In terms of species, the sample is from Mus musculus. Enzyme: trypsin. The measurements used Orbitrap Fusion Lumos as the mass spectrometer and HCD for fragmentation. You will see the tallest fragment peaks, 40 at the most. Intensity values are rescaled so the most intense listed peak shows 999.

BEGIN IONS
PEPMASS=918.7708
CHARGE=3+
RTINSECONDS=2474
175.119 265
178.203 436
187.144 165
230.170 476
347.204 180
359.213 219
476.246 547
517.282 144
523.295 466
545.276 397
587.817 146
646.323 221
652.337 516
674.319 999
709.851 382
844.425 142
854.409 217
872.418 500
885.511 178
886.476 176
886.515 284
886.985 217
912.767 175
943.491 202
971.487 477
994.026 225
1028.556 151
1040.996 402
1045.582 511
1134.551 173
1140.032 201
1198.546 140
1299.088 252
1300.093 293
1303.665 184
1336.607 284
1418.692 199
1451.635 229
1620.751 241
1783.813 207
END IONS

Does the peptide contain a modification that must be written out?
Yes. The peptide carries the following: a TMT 6/10/11-plex tag on the N-terminus and a TMT 6/10/11-plex tag on K15.

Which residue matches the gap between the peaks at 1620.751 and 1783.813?
Measured gap 163.062 versus residue mass 163.063: a match to tyrosine (Y).

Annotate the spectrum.
y1+ (175.12), intact tag (230.17), y3+ (347.20), b1+ (359.21), y4+ (476.25), a3+ (517.28), y7++ (523.30), b3+ (545.28), y8++ (587.82), a4+ (646.32), y9++ (652.34), b4+ (674.32), y10++ (709.85), a6+ (844.43), b6-H2O+ (854.41), b6+ (872.42), p-H2O+++ (912.77), a7+ (943.49), b7+ (971.49), y7-NH3+ (1028.56), y16++ (1041.00), y7+ (1045.58), b8+ (1134.55), b16++ (1140.03), y19++ (1198.55), y9+ (1303.67), b10+ (1336.61), y10+ (1418.69), b11+ (1451.64), y12+ (1620.75), y13+ (1783.81)

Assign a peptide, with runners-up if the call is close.
1. [TMT6plex]-EGEEPTVYSDDEEPK[TMT6plex]DETAR 99%